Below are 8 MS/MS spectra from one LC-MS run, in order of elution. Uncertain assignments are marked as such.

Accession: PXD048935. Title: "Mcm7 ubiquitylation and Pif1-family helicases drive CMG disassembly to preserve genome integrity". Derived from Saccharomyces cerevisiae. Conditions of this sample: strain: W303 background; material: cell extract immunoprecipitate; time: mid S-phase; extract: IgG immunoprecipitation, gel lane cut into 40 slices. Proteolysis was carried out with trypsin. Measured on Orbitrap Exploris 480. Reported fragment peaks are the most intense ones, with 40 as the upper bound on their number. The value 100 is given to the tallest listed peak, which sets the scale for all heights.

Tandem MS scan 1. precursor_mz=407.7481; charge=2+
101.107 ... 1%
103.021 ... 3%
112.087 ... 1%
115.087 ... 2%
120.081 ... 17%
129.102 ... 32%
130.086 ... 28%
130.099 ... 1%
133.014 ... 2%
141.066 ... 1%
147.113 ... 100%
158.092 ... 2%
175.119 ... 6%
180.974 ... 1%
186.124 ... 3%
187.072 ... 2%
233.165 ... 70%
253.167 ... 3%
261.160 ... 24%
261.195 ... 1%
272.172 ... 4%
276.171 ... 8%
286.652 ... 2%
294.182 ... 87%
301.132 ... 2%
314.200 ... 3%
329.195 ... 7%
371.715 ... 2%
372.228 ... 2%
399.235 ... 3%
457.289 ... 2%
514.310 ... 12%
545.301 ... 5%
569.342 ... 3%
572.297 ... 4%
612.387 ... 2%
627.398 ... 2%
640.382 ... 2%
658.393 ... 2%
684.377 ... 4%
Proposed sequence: IREVAAR [90%]
PTMs: none | Formula: C34H63N13O10
Ion assignments:
175.119 y1
545.301 y5
399.235 b3
569.342 b5
640.382 b6
158.092 y1-NH3
684.377 y6-NH3
253.167 b2-NH3
276.171 b5-H2O++
612.387 a6
112.087 R-NH3 immonium
Another precursor seems to contribute: ADIGKPGR, charge 2, m/z 407.23; its peaks: b2 187.072, y3 329.195, y4 457.289, y5 514.310, y6 627.398

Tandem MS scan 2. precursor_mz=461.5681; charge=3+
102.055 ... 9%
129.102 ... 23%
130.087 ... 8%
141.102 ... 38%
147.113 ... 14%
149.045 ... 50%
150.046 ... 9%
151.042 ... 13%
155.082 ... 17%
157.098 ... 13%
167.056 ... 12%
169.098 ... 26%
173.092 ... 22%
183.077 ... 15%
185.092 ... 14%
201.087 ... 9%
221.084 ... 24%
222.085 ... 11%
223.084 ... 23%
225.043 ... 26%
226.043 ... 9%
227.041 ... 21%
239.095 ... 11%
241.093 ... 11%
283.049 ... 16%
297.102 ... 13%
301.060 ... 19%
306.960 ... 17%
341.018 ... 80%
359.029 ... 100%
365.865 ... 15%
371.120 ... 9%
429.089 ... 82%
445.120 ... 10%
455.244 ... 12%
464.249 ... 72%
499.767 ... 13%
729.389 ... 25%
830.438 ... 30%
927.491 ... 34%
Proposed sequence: EASPAPTGSHSLTK [90%]
PTMs: none | Formula: C58H95N17O22
Ion assignments:
147.113 y1
729.389 y7
830.438 y8
927.491 y9
464.249 y9++
499.767 y10++
365.865 y11+++
201.087 b2
129.102 y1-H2O
130.087 y1-NH3
455.244 y9-H2O++
183.077 b2-H2O
102.055 a1
173.092 a2

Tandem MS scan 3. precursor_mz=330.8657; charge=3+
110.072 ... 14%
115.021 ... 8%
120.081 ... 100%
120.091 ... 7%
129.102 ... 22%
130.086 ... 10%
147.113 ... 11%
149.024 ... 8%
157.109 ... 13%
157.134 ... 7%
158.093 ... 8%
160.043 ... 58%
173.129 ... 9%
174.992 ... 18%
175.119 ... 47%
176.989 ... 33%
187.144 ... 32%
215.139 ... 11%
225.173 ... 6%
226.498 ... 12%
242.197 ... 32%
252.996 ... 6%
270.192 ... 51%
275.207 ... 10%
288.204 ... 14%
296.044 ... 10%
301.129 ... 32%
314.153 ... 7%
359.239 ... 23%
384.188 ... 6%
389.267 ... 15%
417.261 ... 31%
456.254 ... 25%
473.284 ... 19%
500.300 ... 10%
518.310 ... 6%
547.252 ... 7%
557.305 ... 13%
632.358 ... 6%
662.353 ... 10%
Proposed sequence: RIFTNALR [99%]
PTMs: none | Formula: C44H75N15O11
Ion assignments:
175.119 y1
288.204 y2
359.239 y3
473.284 y4
270.192 b2
417.261 b3
518.310 b4
632.358 b5
157.109 y1-H2O
158.093 y1-NH3
456.254 y4-NH3
557.305 y5-NH3
500.300 b4-H2O
242.197 a2
389.267 a3
120.081 F immonium

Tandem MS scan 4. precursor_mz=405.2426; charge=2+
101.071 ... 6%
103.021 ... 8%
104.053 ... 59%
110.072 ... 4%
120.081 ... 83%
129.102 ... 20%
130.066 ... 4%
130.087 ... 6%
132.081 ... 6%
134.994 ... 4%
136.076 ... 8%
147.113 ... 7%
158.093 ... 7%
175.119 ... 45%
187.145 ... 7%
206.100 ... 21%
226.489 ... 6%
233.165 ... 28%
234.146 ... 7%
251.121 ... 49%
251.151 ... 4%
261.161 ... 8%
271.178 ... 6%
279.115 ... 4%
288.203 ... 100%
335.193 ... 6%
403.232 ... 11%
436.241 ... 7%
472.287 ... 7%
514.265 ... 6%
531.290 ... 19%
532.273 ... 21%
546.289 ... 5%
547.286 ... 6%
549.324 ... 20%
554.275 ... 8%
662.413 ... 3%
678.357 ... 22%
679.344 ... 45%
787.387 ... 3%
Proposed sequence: FILTTSK [99%]
PTMs: none | Formula: C38H64N8O11
Ion assignments:
147.113 y1
234.146 y2
335.193 y3
436.241 y4
549.324 y5
662.413 y6
261.161 b2
129.102 y1-H2O
130.087 y1-NH3
233.165 a2
120.081 F immonium

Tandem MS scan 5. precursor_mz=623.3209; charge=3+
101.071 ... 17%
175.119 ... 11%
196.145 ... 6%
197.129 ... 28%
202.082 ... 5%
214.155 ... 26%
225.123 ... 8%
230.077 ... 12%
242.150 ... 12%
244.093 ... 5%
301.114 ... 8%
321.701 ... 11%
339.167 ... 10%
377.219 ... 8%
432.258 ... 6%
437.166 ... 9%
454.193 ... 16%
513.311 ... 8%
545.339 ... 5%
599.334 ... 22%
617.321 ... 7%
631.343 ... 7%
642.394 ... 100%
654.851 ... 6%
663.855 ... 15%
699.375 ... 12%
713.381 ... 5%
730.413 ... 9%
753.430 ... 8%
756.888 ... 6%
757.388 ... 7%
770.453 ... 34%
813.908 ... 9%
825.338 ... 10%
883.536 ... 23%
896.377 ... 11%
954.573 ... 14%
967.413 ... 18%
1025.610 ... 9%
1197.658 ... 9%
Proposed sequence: QLNDAEGDAALQPLKER [99%]
PTMs: none | Formula: C78H130N24O29
Ion assignments:
175.119 y1
432.258 y3
545.339 y4
642.394 y5
321.701 y5++
770.453 y6
883.536 y7
954.573 y8
1025.610 y9
513.311 y9++
1197.658 y11
599.334 y11++
663.855 y12++
699.375 y13++
756.888 y14++
813.908 y15++
242.150 b2
753.430 y6-NH3
377.219 y6-NH3++
654.851 y12-H2O++
225.123 b2-NH3
339.167 b3-NH3
454.193 b4-NH3
825.338 b8-H2O
896.377 b9-H2O
967.413 b10-H2O
101.071 a1
214.155 a2
617.321 parent-H2O+++
202.082 int ND-CO
230.077 int ND
244.093 int GDA
301.114 int NDA
757.388 y14++ M+1

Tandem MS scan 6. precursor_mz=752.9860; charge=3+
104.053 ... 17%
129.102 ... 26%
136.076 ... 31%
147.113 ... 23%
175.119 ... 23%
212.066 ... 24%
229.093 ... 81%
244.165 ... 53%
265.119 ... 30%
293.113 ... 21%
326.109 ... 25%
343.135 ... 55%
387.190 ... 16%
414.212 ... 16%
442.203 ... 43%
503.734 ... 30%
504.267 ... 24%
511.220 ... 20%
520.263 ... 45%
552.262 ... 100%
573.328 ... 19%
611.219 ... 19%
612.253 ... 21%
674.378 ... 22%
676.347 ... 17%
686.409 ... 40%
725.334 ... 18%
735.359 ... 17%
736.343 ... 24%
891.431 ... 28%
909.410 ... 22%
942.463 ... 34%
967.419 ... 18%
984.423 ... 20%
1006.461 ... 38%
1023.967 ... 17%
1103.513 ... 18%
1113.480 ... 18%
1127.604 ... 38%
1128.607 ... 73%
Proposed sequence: SENLM(ox)DTTMDPPSSM(ox)NDALR [50%] / SENLMDTTM(ox)DPPSSM(ox)NDALR [35%]
Too few site-determining ions to place the modification firmly.
Ion assignments (first sequence):
175.119 y1
909.410 y8
1006.461 y9
503.734 y9++
1103.513 y10
552.262 y10++
942.463 y9-CH4SO
520.263 y10-CH4SO++
104.053 M immonium

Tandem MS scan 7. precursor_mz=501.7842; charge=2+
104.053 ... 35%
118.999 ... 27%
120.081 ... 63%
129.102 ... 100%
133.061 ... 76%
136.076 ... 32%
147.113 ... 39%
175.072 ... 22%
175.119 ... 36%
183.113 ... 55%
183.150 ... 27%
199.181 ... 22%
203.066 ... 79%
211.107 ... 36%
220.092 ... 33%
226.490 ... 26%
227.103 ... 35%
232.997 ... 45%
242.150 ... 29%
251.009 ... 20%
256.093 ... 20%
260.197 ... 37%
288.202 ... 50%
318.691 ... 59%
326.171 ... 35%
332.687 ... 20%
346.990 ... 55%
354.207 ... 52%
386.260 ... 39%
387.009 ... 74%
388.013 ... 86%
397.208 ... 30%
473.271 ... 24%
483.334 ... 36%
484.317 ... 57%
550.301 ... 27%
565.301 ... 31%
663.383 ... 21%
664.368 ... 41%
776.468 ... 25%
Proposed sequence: EPLLFDIR [99%]
PTMs: none | Formula: C47H75N11O13
Ion assignments:
175.119 y1
288.202 y2
550.301 y4
663.383 y5
776.468 y6
227.103 b2
120.081 F immonium

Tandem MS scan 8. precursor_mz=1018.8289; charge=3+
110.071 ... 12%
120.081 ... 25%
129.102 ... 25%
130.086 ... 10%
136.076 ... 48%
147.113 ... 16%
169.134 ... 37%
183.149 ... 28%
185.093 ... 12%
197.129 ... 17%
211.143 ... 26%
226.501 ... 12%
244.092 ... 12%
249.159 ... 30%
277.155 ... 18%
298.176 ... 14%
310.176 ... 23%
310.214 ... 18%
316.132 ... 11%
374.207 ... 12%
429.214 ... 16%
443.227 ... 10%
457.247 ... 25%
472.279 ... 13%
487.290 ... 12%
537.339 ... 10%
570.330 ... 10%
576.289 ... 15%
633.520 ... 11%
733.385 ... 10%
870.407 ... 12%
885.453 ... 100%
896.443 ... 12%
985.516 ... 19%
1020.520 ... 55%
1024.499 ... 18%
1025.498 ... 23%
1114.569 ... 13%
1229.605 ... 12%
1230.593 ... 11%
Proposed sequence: LYPIVNLDEDQPVTNDDEVPSMLFYK [90%]
PTMs: none | Formula: C138H208N30O46S
Ion assignments:
147.113 y1
310.176 y2
457.247 y3
570.330 y4
885.453 y7
443.227 y7++
277.155 b2
374.207 b3
487.290 b4
129.102 y1-H2O
130.086 y1-NH3
249.159 a2
169.134 int PV-CO
183.149 int PI-CO
185.093 int PS
197.129 int PV
211.143 int PI
244.092 int DQ
298.176 int PVT
310.214 int PIV
316.132 int PSM
429.214 int PSML
537.339 int PIVNL
120.081 F immonium
136.076 Y immonium